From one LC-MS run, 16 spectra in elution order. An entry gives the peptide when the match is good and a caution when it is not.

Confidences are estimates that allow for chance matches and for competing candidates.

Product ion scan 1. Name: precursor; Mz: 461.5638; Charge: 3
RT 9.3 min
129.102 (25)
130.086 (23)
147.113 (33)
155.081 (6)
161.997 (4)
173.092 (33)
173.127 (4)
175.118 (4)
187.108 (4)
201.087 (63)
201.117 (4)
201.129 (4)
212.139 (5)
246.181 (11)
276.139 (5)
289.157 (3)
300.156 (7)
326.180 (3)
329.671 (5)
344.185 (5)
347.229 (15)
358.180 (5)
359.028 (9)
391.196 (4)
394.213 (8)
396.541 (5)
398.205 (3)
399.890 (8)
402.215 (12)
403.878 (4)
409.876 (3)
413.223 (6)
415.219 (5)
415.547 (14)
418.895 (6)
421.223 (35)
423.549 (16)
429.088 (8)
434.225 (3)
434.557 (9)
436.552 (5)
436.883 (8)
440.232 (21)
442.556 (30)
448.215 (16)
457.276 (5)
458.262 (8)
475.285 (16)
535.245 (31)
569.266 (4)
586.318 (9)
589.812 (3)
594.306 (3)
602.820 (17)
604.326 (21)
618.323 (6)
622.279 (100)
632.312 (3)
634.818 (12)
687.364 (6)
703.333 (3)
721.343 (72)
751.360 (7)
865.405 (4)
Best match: M(ox)KK(gg)NM(ox)EQTVK
Reliability: 75%
Other candidates: M(ox)K(gg)KNM(ox)EQTVK (prob. 20%)
The fragments leave the site open.
Annotation for the leading candidate: 129.102 is y1-H2O; 130.086 is y1-NH3; 147.113 is y1; 212.139 is b2-CH4SO; 246.181 is y2; 276.139 is b2; 347.229 is y3; 440.232 is precursor-CH4SO+++; 457.276 is y4-H2O; 458.262 is y4-NH3; 475.285 is y4; 569.266 is b8++; 586.318 is y5-H2O; 604.326 is y5; 618.323 is y9++; 632.312 is b4; 687.364 is y6-CH4SO; 751.360 is y6; 865.405 is y7

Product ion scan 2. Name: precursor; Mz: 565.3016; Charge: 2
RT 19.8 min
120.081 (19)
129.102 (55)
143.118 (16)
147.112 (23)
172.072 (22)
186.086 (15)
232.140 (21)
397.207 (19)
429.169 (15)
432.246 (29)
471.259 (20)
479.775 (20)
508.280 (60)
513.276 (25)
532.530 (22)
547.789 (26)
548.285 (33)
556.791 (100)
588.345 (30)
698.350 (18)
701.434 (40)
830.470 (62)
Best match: NGQEIRPSTK
Reliability: 99%
Calculated mass: 1128.5887 Da | Matched intensity: 74% | Taxon: Mus musculus
Annotation: 129.102 is y1-H2O; 147.112 is y1; 172.072 is b2; 186.086 is internal-GQ; 429.169 is b4; 432.246 is y4; 471.259 is y8-NH3++; 479.775 is y8++; 508.280 is y9++; 556.791 is precursor-NH3++; 588.345 is y5; 698.350 is b6; 701.434 is y6; 830.470 is y7

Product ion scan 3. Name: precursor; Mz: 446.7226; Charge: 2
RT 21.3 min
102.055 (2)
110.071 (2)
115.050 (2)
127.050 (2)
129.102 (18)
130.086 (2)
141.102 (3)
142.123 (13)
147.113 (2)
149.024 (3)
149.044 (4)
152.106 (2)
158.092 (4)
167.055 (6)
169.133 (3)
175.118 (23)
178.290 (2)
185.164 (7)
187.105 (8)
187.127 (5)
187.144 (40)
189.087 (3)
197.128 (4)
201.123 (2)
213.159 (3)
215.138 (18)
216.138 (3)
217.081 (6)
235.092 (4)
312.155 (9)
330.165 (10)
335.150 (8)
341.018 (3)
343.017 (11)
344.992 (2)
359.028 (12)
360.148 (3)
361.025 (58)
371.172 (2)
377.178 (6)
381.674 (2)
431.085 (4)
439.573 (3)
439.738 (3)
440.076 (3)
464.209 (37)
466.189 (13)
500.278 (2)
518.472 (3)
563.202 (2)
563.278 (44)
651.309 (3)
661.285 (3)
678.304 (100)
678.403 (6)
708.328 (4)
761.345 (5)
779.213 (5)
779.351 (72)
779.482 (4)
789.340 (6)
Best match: ITDVSSDR
Reliability: 99%
Calculated mass: 891.4298 Da | Matched intensity: 59% | Taxon: Mus musculus
Annotation: 158.092 is y1-NH3; 175.118 is y1; 187.144 is a2; 189.087 is internal-TD-CO; 197.128 is b2-H2O; 215.138 is b2; 217.081 is internal-TD; 312.155 is b3-H2O; 330.165 is b3; 360.148 is y3-NH3; 377.178 is y3; 464.209 is y4; 563.278 is y5; 678.304 is y6; 761.345 is y7-H2O; 779.351 is y7

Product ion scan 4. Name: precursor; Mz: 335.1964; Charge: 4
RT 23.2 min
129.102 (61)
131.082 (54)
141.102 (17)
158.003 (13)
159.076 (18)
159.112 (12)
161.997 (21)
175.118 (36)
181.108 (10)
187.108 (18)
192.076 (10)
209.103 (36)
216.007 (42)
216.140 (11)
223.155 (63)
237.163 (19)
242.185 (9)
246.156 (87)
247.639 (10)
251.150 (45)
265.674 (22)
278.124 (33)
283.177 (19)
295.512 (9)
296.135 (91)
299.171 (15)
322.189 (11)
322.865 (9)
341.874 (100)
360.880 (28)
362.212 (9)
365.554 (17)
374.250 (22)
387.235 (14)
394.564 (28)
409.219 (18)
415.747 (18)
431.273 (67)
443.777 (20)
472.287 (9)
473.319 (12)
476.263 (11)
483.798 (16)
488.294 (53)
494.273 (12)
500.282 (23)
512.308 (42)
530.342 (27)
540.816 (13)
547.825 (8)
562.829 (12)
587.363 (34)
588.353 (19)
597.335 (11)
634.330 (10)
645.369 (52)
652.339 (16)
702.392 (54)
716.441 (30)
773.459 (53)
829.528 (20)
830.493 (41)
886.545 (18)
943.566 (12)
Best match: VSAHIKDVK(gg)AR
Reliability: 70%
Other candidates: VSAHIK(gg)DVKAR (prob. 30%)
The fragments leave the site open.
Taxon: Mus musculus
Annotation for the leading candidate: 159.112 is a2; 175.118 is y1; 187.108 is b2; 246.156 is y2; 278.124 is internal-SAH-H2O; 296.135 is internal-SAH; 322.189 is internal-AHI; 360.880 is y8+++; 409.219 is internal-SAHI; 415.747 is y6++; 472.287 is y7++; 488.294 is y3; 494.273 is internal-HIKD; 540.816 is y8++; 587.363 is y4; 702.392 is y5; 943.566 is y7

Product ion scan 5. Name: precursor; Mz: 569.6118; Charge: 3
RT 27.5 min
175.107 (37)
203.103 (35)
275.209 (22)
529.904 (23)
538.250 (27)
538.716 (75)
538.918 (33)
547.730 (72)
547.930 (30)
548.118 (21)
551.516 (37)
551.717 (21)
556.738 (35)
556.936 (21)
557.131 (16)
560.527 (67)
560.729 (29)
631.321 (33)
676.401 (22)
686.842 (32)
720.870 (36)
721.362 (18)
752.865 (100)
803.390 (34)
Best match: TTDQMGM(ox)HISSQVKK
Reliability: 50%
Other candidates: TTDQM(ox)GMHISSQVKK (prob. 40%)
The fragments leave the site open.
Taxon: Mus musculus
Annotation for the leading candidate: 175.107 is a2; 203.103 is b2; 275.209 is y2; 631.321 is y11++; 676.401 is y6; 686.842 is y12-NH3++; 720.870 is y13-CH4SO++; 752.865 is y13++; 803.390 is y14++

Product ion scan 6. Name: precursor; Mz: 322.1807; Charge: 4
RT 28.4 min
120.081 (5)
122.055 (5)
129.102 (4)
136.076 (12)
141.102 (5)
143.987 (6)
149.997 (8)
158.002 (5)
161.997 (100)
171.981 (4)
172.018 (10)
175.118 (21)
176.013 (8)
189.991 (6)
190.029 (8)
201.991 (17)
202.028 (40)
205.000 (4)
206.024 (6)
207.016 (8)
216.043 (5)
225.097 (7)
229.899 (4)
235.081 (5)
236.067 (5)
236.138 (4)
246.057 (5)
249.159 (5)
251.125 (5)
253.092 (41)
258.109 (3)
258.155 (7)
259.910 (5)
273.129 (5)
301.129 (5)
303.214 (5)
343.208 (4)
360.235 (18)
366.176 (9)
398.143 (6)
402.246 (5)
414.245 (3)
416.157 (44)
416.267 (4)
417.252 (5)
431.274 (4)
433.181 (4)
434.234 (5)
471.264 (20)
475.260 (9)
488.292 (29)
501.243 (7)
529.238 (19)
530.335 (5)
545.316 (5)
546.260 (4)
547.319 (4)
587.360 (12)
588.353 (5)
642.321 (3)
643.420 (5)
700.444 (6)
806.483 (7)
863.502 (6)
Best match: IDHYIVQK(gg)R
Reliability: 90%
Calculated mass: 1284.6939 Da | Matched intensity: 13% | Taxon: Mus musculus
Annotation: 136.076 is imm. Y; 175.118 is y1; 366.176 is b3; 417.252 is y2; 501.243 is a4; 529.238 is b4; 545.316 is y3; 642.321 is b5

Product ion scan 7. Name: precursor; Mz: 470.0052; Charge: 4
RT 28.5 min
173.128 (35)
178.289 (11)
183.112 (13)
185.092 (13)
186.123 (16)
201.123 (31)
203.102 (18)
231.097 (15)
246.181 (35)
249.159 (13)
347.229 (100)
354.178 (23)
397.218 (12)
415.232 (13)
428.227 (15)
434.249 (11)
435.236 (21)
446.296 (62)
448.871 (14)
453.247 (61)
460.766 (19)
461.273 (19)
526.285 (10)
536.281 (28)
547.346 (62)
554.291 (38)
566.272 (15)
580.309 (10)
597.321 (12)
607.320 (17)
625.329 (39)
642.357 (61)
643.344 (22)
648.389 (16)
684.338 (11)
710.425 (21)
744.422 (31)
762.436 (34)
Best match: EGGKVTAK(gg)TEGGTTVTVK
Reliability: 90%
Calculated mass: 1875.9902 Da | Matched intensity: 69% | Taxon: Mus musculus
Annotation: 173.128 is internal-VT-CO; 183.112 is internal-VT-H2O; 185.092 is internal-TT-H2O; 186.123 is internal-GK; 201.123 is internal-VT; 203.102 is internal-TT; 231.097 is internal-TE; 246.181 is y2; 347.229 is y3; 354.178 is b4-H2O; 397.218 is internal-TAK(gg)-H2O; 415.232 is internal-TAK(gg); 446.296 is y4; 453.247 is b5-H2O; 547.346 is y5; 554.291 is b6-H2O; 625.329 is b7-H2O; 643.344 is b7; 648.389 is y6; 744.422 is y8-H2O; 762.436 is y8

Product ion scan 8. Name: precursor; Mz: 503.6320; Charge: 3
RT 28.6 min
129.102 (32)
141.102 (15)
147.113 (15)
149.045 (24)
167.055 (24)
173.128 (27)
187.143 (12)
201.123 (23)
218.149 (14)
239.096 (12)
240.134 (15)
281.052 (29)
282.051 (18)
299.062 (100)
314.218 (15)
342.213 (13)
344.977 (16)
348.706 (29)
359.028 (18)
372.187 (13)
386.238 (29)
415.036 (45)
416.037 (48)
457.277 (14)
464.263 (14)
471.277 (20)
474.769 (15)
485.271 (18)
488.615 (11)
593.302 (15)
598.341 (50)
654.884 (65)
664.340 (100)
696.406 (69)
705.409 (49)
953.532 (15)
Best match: VTIK(gg)EKPAAAPAAK
Reliability: 95%
Other candidates: VTIKEK(gg)PAAAPAAK (prob. 5%)
The fragments leave the site open.
Calculated mass: 1507.8722 Da | Matched intensity: 44% | Taxon: Mus musculus
Annotation for the leading candidate: 129.102 is y1-H2O; 147.113 is y1; 173.128 is a2; 201.123 is b2; 218.149 is y2; 240.134 is internal-PAA; 348.706 is y8++; 386.238 is y4; 457.277 is y5; 485.271 is internal-IK(gg)E; 598.341 is y11++; 654.884 is y12++; 696.406 is y8; 705.409 is y13++; 953.532 is y10

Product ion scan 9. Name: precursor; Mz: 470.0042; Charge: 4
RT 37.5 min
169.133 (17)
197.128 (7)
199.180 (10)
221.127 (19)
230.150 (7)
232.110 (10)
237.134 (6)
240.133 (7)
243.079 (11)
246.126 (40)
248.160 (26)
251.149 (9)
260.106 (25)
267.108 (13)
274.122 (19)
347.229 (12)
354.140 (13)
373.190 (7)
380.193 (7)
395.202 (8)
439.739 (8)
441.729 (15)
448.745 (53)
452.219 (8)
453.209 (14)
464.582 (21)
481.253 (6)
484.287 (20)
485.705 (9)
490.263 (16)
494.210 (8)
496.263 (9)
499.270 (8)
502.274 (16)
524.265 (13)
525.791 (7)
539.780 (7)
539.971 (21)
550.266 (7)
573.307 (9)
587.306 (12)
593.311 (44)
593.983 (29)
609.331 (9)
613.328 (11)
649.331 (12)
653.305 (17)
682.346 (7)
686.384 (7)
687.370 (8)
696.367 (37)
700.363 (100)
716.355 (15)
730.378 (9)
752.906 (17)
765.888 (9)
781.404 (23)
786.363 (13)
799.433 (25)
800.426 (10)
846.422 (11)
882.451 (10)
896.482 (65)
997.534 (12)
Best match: VC(cam)LLHEKTPVSEHVTK
Reliability: 99%
Calculated mass: 1875.9877 Da | Matched intensity: 73% | Taxon: Mus musculus
Annotation: 169.133 is internal-PV-CO; 197.128 is internal-PV; 230.150 is y2-H2O; 232.110 is a2; 237.134 is internal-HV; 246.126 is internal-C(cam)L-CO; 248.160 is y2; 251.149 is internal-LH; 260.106 is b2; 267.108 is internal-HE; 274.122 is internal-C(cam)L; 347.229 is y3; 354.140 is internal-SEH; 373.190 is b3; 380.193 is internal-LHE; 395.202 is internal-HEK; 439.739 is y8-H2O++; 448.745 is y8++; 453.209 is internal-VSEH; 464.582 is y12+++; 484.287 is y4; 490.263 is y9-H2O++; 499.270 is y9++; 502.274 is y13+++; 524.265 is internal-C(cam)LLH; 539.780 is b9++; 539.971 is y14+++; 593.311 is y15+++; 613.328 is y5; 649.331 is internal-PVSEHV; 682.346 is y6-H2O; 687.370 is y12-H2O++; 696.367 is y12++; 700.363 is y6; 752.906 is y13++; 765.888 is b13++; 799.433 is y7; 896.482 is y8; 997.534 is y9

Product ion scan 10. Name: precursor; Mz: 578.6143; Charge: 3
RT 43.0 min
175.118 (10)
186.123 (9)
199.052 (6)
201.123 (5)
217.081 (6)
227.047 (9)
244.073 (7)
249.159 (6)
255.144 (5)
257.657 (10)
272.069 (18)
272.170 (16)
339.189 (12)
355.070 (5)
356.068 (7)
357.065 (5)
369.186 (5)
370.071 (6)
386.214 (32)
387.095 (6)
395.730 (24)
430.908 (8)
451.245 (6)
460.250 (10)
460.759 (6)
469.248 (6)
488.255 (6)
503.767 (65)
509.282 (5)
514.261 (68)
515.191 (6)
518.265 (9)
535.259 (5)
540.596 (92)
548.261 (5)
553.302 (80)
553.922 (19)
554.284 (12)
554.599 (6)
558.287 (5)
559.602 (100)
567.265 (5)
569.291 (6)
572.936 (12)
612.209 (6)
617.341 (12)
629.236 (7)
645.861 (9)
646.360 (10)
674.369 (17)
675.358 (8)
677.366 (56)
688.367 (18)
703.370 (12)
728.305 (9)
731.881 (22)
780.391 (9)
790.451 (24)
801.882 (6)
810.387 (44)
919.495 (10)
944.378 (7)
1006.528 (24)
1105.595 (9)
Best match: (ac)-NRPAPVIESYENM(ox)R
Reliability: 45%
Other candidates: (ac)-NRPAPVEISYENM(ox)R (prob. 30%)
These differ by one swap of neighbours.
Annotation for the leading candidate: 175.118 is y1; 339.189 is b6++; 395.730 is b7++; 451.245 is b8-H2O++; 460.250 is b8++; 503.767 is b9++; 572.936 is precursor-NH3+++; 677.366 is b6; 728.305 is y5; 780.391 is y13-H2O++; 790.451 is b7; 919.495 is b8; 944.378 is y7; 1006.528 is b9

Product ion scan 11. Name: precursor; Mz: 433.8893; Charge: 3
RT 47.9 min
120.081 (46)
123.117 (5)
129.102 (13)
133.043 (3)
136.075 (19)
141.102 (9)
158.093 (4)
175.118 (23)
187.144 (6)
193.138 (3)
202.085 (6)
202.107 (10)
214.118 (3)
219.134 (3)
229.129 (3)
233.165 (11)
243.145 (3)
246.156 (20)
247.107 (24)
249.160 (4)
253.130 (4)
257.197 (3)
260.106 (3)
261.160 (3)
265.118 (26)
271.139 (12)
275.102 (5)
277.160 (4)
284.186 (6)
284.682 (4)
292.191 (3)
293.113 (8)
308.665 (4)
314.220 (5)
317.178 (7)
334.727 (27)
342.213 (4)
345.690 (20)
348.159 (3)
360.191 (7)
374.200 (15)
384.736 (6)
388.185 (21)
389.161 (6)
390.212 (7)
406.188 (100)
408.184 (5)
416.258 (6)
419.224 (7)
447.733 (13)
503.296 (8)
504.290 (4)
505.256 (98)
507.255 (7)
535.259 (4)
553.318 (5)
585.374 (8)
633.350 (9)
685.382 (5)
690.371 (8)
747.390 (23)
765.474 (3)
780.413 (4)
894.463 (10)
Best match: EYLFK(gg)VC(cam)AR
Reliability: 99%
Calculated mass: 1298.6441 Da | Matched intensity: 65% | Taxon: Mus musculus
Annotation: 120.081 is imm. F; 133.043 is imm. C(cam); 136.075 is imm. Y; 158.093 is y1-NH3; 175.118 is y1; 229.129 is y2-NH3; 233.165 is internal-LF-CO; 246.156 is y2; 253.130 is y4++; 260.106 is internal-VC(cam); 261.160 is internal-LF; 265.118 is a2; 275.102 is b2-H2O; 293.113 is b2; 314.220 is internal-K(gg)V-CO; 342.213 is internal-K(gg)V; 374.200 is y5++; 388.185 is b3-H2O; 389.161 is y3-NH3; 390.212 is internal-FK(gg); 406.188 is y3; 447.733 is b6++; 503.296 is internal-LFK(gg); 505.256 is y4; 535.259 is b4-H2O; 747.390 is y5; 894.463 is b6

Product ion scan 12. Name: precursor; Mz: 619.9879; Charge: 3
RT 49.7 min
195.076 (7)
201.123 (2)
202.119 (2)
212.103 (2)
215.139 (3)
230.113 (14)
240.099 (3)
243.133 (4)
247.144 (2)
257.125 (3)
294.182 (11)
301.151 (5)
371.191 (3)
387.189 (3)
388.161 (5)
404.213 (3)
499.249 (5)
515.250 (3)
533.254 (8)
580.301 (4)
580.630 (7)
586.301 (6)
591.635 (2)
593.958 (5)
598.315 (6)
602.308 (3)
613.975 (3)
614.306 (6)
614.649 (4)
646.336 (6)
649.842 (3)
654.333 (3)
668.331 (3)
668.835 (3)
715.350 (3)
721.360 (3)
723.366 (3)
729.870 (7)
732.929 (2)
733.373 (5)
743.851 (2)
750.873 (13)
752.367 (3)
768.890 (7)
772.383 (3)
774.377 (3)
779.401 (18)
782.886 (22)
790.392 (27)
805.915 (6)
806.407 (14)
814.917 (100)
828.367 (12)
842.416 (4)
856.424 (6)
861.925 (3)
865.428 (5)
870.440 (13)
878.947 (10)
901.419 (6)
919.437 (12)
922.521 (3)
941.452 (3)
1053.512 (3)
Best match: TQAVC(cam)RGYLMRVEFK
Reliability: 99%
Calculated mass: 1856.9389 Da | Matched intensity: 55%
Annotation: 202.119 is a2; 212.103 is b2-H2O; 230.113 is b2; 294.182 is y2; 301.151 is b3; 387.189 is b7++; 586.301 is y14+++; 613.975 is precursor-H2O+++; 614.306 is precursor-NH3+++; 668.835 is b11++; 721.360 is y11-NH3++; 729.870 is y11++; 774.377 is b13-NH3++; 779.401 is y12++; 782.886 is b13++; 805.915 is y13-H2O++; 806.407 is y13-NH3++; 814.917 is y13++; 856.424 is b14++; 870.440 is y14-NH3++; 878.947 is y14++; 922.521 is y7

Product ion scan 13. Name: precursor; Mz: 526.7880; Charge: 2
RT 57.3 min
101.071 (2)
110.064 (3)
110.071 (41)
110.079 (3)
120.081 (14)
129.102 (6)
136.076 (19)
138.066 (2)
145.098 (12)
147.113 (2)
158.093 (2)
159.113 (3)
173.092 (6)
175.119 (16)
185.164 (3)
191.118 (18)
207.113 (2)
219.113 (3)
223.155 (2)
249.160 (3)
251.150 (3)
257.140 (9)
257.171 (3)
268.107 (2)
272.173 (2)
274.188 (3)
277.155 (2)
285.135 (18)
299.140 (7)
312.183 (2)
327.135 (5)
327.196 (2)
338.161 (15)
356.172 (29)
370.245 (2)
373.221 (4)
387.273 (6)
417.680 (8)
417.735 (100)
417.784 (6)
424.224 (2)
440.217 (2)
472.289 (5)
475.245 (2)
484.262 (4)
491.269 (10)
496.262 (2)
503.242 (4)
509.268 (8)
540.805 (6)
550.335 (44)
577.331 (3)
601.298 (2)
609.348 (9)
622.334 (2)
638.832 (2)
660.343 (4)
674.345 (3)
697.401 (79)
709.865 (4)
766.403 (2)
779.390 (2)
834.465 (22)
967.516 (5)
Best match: AFHFYLVR
Reliability: 99%
Calculated mass: 1051.5603 Da | Matched intensity: 75% | Taxon: Mus musculus
Annotation: 110.071 is imm. H; 120.081 is imm. F; 136.076 is imm. Y; 158.093 is y1-NH3; 175.119 is y1; 191.118 is a2; 219.113 is b2; 249.160 is internal-YL-CO; 257.140 is internal-FH-CO; 274.188 is y2; 277.155 is internal-YL; 285.135 is internal-FH; 338.161 is b3-H2O; 356.172 is b3; 370.245 is y3-NH3; 387.273 is y3; 417.735 is y6++; 424.224 is internal-FYL; 475.245 is a4; 491.269 is y7++; 503.242 is b4; 550.335 is y4; 697.401 is y5; 779.390 is b6; 834.465 is y6
Apparently also in the isolation window: TAYYLMNIHVTPR, 3+, precursor 526.94. Ions: 173.092 is b2; 272.173 is y2; 373.221 is y3; 472.289 is y4; 609.348 is y5; 967.516 is y8

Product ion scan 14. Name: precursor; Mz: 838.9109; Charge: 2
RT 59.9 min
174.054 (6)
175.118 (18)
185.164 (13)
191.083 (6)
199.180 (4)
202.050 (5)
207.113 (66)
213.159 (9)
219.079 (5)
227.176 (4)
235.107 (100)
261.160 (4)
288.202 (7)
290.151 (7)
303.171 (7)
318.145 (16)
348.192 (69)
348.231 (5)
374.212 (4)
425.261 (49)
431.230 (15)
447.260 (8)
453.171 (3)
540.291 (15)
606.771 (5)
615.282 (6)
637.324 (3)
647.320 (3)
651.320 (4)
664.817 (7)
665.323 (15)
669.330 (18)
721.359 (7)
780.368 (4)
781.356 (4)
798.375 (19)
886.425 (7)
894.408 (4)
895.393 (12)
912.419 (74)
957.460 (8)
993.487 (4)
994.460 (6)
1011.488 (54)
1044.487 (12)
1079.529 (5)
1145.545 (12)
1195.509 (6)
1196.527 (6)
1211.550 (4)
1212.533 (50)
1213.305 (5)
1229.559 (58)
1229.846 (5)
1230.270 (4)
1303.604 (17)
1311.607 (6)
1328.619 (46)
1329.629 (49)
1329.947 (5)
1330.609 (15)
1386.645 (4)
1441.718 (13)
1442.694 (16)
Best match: LLM(ox)ASTSAC(cam)YQLFR
Reliability: 90%
Calculated mass: 1675.8062 Da | Matched intensity: 9% | Taxon: Mus musculus
Annotation: 175.118 is y1; 199.180 is a2; 227.176 is b2; 374.212 is b3; 886.425 is y6; 957.460 is y7; 1044.487 is y8; 1145.545 is y9; 1303.604 is y11; 1386.645 is y12-CH4SO

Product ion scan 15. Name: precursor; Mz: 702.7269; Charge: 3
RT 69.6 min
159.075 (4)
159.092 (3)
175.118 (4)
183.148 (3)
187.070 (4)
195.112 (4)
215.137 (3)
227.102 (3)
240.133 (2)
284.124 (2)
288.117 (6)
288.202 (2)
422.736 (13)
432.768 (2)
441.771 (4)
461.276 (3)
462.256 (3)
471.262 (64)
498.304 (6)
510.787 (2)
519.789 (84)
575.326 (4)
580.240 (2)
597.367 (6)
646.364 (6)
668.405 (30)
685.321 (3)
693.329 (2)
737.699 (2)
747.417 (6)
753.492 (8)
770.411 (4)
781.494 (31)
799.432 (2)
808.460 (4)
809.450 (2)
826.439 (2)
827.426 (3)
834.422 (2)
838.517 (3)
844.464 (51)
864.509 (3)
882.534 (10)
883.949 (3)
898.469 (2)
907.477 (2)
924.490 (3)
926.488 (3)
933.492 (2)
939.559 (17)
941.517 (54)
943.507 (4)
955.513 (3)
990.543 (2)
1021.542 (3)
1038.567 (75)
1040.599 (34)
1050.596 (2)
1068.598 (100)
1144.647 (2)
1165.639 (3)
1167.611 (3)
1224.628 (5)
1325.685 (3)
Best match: LRLDVAITGEPPPTATWLR
Reliability: 99%
Calculated mass: 2105.1633 Da | Matched intensity: 91% | Taxon: Mus musculus
Annotation: 159.075 is internal-TG; 159.092 is imm. W; 175.118 is y1; 187.070 is internal-GE; 195.112 is internal-PP; 215.137 is internal-IT; 227.102 is internal-EP; 284.124 is internal-GEP; 288.117 is internal-TGE; 288.202 is y2; 422.736 is y7++; 432.768 is b8-H2O++; 441.771 is b8++; 461.276 is b9-H2O++; 462.256 is y8-H2O++; 471.262 is y8++; 498.304 is b4; 510.787 is y9-H2O++; 519.789 is y9++; 575.326 is y4; 597.367 is b5; 646.364 is y5; 668.405 is b6; 747.417 is y6; 753.492 is a7; 781.494 is b7; 844.464 is y7; 882.534 is b8; 924.490 is y8-NH3; 939.559 is b9; 941.517 is y8; 1021.542 is y9-NH3; 1038.567 is y9; 1040.599 is a10; 1050.596 is b10-H2O; 1068.598 is b10; 1167.611 is y10; 1224.628 is y11; 1325.685 is y12

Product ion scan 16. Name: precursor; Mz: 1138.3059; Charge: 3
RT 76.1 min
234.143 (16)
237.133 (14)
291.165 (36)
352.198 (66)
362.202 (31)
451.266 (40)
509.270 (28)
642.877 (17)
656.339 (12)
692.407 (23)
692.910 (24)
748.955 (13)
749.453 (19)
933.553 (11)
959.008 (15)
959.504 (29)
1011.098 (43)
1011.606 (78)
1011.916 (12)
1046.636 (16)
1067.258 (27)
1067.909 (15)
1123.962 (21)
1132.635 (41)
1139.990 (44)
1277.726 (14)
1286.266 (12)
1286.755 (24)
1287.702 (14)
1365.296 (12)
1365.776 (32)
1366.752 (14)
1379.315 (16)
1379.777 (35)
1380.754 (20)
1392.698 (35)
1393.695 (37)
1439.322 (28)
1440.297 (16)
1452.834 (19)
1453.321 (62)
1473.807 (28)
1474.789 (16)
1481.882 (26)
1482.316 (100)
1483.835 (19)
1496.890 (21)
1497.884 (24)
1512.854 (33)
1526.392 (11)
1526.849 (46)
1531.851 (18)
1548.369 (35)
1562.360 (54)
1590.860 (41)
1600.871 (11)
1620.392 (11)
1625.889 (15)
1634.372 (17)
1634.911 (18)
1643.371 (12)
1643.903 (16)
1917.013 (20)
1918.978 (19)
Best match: TIHVPAGRPIELVIPITGRPPPTASWFFAGSK
Reliability: 90%
Calculated mass: 3411.8820 Da | Matched intensity: 46% | Taxon: Mus musculus
Annotation: 234.143 is y2; 291.165 is y3; 352.198 is b3; 362.202 is y4; 451.266 is b4; 509.270 is y5; 642.877 is b12++; 656.339 is y6; 692.407 is b13++; 692.910 is b13++ M+1; 748.955 is b14++; 749.453 is b14++ M+1; 959.008 is y18++; 959.504 is y18++ M+1; 1011.098 is b19++; 1011.606 is b19++ M+1; 1132.635 is precursor-NH3+++; 1277.726 is b25-NH3++; 1286.266 is b25++; 1365.776 is b13-H2O; 1392.698 is y13; 1393.695 is y13 M+1; 1452.834 is b27++; 1496.890 is b14; 1497.884 is b14 M+1; 1590.860 is y30-H2O++; 1917.013 is y18

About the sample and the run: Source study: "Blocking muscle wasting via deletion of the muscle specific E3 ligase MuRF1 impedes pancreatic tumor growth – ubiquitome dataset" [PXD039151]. The sample comes from Mus musculus. The study asks whether the muscle-specific E3 ubiquitin ligase MuRF1 is required for muscle wasting caused by pancreatic cancer. Wild-type and MuRF1 knockout mice received orthotopic KPC pancreatic tumor cells or saline (sham), and tibialis anterior muscles were collected over tumor progression. This dataset covers the ubiquitinome, measured on pooled muscle samples per group. Experimental condition: material: tibialis anterior muscle (pooled); extract: diGly (K-ε-GG) ubiquitin remnant peptide enrichment. The digest was prepared with trypsin. Mass spectrometer Orbitrap Fusion Lumos, fragmentation HCD.